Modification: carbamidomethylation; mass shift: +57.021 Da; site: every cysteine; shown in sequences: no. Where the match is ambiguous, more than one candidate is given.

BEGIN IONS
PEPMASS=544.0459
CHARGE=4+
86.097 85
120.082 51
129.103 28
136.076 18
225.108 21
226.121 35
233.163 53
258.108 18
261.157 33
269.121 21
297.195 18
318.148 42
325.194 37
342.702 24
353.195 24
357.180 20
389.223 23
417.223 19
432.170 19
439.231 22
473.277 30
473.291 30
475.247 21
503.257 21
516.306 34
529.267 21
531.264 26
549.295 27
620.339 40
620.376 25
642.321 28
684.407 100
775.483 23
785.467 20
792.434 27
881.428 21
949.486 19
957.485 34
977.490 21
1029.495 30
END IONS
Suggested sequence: FLPGYVGGIQEGAVTPAGVVNK
Confidence: tentative, 60%
Neutral mass: 2172.154 Da
Identified fragments: 516.306 (y5) | 684.407 (y7) | 342.702 (y7 2+) | 785.467 (y8) | 261.157 (b2) | 233.163 (a2) | 258.108 (int EGA) | 86.097 (immonium L/I) | 120.082 (immonium F) | 136.076 (immonium Y)

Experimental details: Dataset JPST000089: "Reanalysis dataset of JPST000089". Organism(s): Homo sapiens. Conditions of this sample: strain: TIG-120; material: dermal fibroblast cells. Digest: trypsin. The instrument was TripleTOF 5600.